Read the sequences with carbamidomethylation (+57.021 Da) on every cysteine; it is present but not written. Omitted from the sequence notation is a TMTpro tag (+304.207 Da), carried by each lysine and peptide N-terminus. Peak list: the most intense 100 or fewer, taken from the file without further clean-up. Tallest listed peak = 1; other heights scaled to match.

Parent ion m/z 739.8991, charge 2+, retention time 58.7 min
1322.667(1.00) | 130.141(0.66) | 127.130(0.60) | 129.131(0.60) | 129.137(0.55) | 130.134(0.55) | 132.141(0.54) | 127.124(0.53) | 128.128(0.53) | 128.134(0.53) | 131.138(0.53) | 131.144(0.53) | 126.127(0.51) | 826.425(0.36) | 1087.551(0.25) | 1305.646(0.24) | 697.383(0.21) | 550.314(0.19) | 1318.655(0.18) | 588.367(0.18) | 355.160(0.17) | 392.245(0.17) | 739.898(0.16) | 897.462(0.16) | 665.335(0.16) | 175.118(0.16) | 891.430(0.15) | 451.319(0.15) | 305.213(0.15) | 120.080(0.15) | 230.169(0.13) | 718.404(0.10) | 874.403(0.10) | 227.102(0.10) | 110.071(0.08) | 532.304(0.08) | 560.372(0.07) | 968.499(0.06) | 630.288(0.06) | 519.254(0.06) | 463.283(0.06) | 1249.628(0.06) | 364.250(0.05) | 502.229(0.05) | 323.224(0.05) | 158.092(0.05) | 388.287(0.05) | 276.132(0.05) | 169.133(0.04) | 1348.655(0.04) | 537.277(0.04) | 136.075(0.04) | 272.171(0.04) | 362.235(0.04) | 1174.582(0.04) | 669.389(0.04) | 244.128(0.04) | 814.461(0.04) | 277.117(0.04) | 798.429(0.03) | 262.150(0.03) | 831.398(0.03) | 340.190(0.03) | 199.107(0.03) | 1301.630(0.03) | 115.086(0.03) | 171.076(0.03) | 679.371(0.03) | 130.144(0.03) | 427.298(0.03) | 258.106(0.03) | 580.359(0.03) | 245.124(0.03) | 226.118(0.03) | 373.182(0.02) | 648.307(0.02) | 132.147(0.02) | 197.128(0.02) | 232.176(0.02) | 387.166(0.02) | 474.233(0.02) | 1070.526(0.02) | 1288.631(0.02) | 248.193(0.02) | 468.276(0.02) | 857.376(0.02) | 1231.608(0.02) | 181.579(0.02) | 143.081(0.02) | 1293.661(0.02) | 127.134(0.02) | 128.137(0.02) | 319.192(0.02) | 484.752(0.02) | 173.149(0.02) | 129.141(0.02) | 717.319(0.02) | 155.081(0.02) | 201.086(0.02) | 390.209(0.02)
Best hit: SPVPEQFQSR - 99%
PTMs: only the fixed ones
Formula: C59[13C]7H104N16[15N]2O20
Calculated mass: 1477.7850 Da
Precursor error: -0.9 ppm
Share of listed intensity explained: 68%
Backbone bonds with an ion: 7 of 9
Protein match: SH3 domain-binding protein 4 (Sh3bp4, Q921I6)
Protein's organism: Mus musculus
Observed mass: 1477.784 Da
Order not shown by the fragments: P2-V3, P4-E5
What each peak is: 120.080: immonium F | 126.127: reporter | 127.124: reporter | 127.130: reporter | 127.134: reporter | 128.128: reporter | 128.134: reporter | 128.137: reporter | 129.131: reporter | 129.137: reporter | 129.141: reporter | 130.134: reporter | 130.141: reporter | 130.144: reporter | 131.138: reporter | 131.144: reporter | 132.141: reporter | 132.147: reporter | 158.092: y1-NH3 | 175.118: y1 | 245.124: y2-NH3 | 262.150: y2 | 305.213: cleaved tag | 355.160: internal PEQ | 364.250: a1 | 373.182: y3-NH3 | 390.209: y3 | 392.245: b1 | 502.229: internal PEQF | 537.277: y4 | 560.372: a3 | 588.367: b3 | 630.288: internal PEQFQ | 648.307: y5-NH3 | 665.335: y5 | 717.319: internal PEQFQS | 739.898: precursor++ | 814.461: b5 | 874.403: y7-NH3 | 891.430: y7 | 1070.526: y9-NH3 | 1087.551: y9

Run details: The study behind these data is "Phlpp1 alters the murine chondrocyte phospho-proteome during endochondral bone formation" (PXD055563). Source organism: Mus musculus. Experimental condition: material: chondrocytes; extract: total protein (unenriched); fraction: 11. Protein cleavage by trypsin. These spectra were measured on Orbitrap Fusion Lumos.